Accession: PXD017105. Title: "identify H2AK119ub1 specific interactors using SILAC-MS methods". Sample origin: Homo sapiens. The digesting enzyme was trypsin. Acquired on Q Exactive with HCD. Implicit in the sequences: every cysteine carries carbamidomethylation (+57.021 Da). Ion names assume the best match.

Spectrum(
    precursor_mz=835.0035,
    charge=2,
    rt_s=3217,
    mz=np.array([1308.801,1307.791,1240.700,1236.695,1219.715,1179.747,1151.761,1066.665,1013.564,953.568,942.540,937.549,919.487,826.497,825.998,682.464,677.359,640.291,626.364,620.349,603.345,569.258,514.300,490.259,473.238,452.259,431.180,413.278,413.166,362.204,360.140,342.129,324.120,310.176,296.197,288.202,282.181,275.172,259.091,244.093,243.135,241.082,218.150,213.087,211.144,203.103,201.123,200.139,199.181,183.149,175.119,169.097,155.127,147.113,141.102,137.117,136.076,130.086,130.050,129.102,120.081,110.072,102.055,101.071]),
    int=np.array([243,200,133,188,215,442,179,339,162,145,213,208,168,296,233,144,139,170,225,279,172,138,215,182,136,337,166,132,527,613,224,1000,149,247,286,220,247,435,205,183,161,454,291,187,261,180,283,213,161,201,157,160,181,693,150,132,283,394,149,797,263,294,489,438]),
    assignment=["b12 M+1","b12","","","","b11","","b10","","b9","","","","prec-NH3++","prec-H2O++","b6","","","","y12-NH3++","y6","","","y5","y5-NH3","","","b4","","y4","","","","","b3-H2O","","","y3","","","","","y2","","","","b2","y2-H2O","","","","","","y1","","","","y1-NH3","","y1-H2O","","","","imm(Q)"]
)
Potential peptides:
* LSLVIRSPSLLQSGAK (very high)
Chemical formula: C74H133N21O22
Precursor mass error: -0.6 ppm
Bonds covered: 10 of 15
Taxon: Homo sapiens
Precursor neutral mass: 1667.992 Da